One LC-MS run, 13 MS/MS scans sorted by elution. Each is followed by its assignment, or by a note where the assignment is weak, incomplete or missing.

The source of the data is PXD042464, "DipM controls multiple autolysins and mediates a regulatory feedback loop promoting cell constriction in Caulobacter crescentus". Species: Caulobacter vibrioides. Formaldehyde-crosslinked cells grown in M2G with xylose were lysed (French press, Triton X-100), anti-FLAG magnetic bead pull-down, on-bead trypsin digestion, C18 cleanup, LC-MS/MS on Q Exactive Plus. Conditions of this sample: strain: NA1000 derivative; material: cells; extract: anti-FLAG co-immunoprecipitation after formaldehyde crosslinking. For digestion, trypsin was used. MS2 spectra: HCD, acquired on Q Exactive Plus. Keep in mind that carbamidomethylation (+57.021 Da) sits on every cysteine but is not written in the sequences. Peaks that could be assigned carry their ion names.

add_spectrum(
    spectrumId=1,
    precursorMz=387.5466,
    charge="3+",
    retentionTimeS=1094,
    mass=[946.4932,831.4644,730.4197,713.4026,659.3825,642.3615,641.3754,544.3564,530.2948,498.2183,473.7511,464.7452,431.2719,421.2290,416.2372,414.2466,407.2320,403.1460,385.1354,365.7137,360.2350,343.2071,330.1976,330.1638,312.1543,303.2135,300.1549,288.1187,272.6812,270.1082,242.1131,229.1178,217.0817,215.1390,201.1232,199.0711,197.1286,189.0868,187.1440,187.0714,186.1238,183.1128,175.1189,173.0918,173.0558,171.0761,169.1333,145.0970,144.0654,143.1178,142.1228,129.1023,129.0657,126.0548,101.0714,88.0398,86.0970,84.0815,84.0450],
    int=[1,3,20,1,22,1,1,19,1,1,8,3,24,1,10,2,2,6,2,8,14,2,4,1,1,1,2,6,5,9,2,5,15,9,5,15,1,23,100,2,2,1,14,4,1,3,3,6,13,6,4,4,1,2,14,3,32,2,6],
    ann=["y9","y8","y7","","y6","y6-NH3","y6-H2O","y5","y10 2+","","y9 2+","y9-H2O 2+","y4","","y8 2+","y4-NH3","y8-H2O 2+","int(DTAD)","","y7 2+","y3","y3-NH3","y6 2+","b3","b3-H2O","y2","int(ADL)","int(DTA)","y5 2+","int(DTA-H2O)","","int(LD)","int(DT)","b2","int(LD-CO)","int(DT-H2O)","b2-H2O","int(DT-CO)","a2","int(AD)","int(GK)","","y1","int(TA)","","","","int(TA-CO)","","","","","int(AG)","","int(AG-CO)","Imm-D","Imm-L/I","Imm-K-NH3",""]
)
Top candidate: TLDTADLAGKR, probability 99%
Modifications: none; Share of listed intensity explained: 89%; Cleavages seen: 10 of 10; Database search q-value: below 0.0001; Protein: Phosphoglycerate kinase (pgk, B8H4J9)

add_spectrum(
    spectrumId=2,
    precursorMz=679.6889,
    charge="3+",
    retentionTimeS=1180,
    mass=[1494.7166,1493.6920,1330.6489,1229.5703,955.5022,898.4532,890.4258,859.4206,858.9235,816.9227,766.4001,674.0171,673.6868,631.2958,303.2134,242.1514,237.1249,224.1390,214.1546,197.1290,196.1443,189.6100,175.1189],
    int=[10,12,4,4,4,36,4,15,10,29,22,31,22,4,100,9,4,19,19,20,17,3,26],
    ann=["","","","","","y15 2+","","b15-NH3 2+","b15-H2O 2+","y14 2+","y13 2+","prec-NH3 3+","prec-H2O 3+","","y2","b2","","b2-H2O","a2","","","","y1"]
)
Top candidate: QLYTGATHRDYVTLDKR, probability 90%
Modifications: none; Share of listed intensity explained: 80%; Cleavages seen: 5 of 16; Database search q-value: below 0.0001; Protein: Citrate synthase (CCNA_01983, A0A0H3C985)

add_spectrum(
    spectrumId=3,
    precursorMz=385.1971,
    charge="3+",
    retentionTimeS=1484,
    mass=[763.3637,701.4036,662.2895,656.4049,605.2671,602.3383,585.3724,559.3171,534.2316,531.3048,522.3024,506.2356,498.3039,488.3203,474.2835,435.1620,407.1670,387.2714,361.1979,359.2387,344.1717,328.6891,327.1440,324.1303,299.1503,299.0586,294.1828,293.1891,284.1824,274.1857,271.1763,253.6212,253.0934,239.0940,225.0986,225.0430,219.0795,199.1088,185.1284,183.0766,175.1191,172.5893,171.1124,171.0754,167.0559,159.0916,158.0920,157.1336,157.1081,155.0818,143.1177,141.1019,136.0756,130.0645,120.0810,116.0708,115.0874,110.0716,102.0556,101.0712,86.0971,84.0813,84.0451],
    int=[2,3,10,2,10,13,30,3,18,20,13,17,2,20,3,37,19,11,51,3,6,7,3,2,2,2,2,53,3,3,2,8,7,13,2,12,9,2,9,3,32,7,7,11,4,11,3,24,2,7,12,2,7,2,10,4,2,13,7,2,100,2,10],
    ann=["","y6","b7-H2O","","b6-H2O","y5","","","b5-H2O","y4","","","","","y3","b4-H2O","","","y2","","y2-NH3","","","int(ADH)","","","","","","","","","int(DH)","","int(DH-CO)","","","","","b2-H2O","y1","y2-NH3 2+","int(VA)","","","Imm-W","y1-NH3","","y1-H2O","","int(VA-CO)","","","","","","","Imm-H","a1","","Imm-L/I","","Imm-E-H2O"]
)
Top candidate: EADHVAGIWR, probability 99%
Modifications: none; Share of listed intensity explained: 54%; Cleavages seen: 6 of 9; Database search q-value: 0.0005; Protein: Dihydroorotase (CCNA_00392, A0A0H3C5S1)
Another precursor seems to contribute: LAPTLVR/2 at m/z 385.25, with b2 185.1284, y2 274.1857, y3 387.2714, y4 488.3203, y5 585.3724, y6 656.4049

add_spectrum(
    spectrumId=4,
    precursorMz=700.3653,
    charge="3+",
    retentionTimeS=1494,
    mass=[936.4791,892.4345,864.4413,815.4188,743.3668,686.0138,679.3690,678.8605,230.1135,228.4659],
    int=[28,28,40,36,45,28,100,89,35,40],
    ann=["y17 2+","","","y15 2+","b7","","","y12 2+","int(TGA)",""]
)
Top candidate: AREIASDDRTGAQLLETPR, probability 60%

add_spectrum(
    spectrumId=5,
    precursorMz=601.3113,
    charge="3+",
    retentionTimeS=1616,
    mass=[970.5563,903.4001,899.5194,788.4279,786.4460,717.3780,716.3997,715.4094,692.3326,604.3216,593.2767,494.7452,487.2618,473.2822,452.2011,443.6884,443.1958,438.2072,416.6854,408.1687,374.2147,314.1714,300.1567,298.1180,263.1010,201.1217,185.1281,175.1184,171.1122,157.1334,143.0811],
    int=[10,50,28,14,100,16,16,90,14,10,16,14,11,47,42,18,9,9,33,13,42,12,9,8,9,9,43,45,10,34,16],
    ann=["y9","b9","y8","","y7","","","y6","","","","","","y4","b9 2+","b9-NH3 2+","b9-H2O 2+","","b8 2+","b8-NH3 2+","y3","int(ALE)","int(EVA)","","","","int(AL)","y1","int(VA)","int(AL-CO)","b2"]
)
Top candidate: AAM(ox)NKGDQALALEVAQR, probability 99%
Modifications: oxidation on M3; Share of listed intensity explained: 82%; Cleavages seen: 8 of 16; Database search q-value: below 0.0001; Protein: PspA/IM30 family regulatory protein (CCNA_02447, A0A0H3CC43)

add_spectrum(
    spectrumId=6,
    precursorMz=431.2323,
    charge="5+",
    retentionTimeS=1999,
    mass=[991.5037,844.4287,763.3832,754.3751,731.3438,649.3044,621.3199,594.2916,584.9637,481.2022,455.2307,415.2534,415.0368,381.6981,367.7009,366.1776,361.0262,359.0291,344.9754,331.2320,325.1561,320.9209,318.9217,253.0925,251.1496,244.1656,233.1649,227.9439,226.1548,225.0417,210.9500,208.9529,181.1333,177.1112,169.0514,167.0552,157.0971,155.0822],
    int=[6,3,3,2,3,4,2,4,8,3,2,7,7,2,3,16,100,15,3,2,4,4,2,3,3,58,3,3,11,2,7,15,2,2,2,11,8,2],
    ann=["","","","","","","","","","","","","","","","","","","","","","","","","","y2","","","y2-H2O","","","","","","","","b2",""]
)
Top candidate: GVGPNKDHIFLHLDHLDPK, probability 60%

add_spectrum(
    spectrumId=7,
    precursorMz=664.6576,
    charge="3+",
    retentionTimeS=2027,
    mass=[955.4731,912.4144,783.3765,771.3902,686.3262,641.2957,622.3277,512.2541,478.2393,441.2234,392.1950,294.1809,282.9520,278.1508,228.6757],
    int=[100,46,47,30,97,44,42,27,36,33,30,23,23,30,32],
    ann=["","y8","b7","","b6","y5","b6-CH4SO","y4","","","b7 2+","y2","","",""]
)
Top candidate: VM(ox)RPGEPPTVEAAEAM(ox)FK, probability 90%
Modifications: oxidation on M2 and oxidation on M16; Share of listed intensity explained: 56%; Cleavages seen: 6 of 17; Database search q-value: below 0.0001; Protein: DNA-directed RNA polymerase subunit beta (rpoB, B8GZW7)

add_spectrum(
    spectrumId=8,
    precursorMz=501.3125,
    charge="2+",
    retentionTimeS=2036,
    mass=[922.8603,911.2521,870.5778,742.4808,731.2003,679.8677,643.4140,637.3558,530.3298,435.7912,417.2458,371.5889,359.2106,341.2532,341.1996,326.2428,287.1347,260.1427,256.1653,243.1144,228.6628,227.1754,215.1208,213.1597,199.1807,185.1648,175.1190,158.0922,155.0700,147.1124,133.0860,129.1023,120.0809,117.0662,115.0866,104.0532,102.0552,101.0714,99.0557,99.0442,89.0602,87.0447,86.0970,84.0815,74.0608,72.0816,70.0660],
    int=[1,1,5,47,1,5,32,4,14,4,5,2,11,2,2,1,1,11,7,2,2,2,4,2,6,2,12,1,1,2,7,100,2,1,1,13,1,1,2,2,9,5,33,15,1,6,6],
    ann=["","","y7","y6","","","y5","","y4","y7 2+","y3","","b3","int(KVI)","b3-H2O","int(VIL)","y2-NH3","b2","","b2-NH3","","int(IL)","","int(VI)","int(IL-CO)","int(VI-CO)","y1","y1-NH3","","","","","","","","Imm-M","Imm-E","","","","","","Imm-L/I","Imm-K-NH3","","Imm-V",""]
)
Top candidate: MKVILLER, probability 99%
Modifications: none; Share of listed intensity explained: 58%; Cleavages seen: 6 of 7; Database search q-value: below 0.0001; Protein: Large ribosomal subunit protein bL9 (rplI, B8GVN4)

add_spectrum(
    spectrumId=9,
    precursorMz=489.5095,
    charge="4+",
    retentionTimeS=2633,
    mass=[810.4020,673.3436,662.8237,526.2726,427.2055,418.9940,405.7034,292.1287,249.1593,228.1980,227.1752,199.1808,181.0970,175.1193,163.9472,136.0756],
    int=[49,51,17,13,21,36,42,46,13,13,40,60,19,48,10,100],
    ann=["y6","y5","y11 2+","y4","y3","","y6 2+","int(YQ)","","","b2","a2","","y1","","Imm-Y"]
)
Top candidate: LLYQLEANTVHFVHDR, probability 90%
Modifications: none; Share of listed intensity explained: 84%; Cleavages seen: 7 of 15; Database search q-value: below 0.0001; Protein: TonB-dependent receptor (CCNA_01585, A0A0H3C7T0)

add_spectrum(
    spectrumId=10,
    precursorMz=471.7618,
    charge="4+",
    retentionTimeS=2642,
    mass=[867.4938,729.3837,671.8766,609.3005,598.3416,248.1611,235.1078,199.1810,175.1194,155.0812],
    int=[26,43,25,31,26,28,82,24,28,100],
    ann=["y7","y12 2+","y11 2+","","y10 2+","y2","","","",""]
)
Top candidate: EALLDFAEKHQIQITK, probability 90%
Modifications: none; Share of listed intensity explained: 36%; Cleavages seen: 5 of 15; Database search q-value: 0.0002; Protein: Argininosuccinate synthase (argG, B8GXL9)

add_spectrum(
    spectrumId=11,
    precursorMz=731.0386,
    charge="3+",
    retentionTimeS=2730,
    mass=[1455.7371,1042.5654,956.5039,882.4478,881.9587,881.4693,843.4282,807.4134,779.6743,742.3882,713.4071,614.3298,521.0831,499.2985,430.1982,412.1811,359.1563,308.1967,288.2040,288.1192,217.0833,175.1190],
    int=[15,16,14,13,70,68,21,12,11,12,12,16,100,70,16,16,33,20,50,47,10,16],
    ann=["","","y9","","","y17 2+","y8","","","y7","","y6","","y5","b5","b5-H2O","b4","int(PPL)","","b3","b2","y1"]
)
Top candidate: TDAAAPPLPNASELTQDGPAVR, probability 90%
Modifications: none; Share of listed intensity explained: 54%; Cleavages seen: 10 of 21; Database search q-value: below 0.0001; Protein: DNA polymerase I (polA, A0A0H3CCK5)

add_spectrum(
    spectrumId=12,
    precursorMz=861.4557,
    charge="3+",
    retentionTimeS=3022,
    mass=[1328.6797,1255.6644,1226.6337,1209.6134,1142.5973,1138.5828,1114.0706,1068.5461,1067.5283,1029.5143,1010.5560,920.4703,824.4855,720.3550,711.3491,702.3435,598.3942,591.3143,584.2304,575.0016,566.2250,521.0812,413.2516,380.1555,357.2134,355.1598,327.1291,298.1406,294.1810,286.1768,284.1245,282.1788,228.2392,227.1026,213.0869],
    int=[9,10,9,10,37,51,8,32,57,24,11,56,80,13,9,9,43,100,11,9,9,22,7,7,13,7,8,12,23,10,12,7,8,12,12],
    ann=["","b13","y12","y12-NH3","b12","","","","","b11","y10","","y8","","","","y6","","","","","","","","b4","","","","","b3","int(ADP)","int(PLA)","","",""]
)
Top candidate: TALAMGGDRGVLITTDADPEPLAVAK, probability 90%
Modifications: none; Share of listed intensity explained: 35%; Cleavages seen: 9 of 25; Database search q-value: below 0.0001; Protein: Electron transfer flavoprotein subunit beta (CCNA_00764, A0A0H3C4K0)
Another precursor seems to contribute: ADGGPDAAFSLEPAEFK/2 at m/z 861.40, with y2 294.1810, b7 584.2304, y5 591.3143, y6 720.3550, y8 920.4703, y10 1138.5828

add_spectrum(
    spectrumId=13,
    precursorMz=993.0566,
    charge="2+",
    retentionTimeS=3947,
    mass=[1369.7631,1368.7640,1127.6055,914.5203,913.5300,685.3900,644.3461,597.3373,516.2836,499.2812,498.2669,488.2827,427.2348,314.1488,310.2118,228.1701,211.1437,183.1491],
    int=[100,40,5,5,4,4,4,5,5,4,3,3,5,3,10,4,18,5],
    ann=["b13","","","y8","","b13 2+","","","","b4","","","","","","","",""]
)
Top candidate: EIKQLIASSTAQVERGVR, probability 60%
Another precursor seems to contribute: ASFPLVPGSTIGVLGGGQLGR/2 at m/z 992.05, with b5 516.2836, y7 644.3461, b12 1127.6055, y15 1368.7640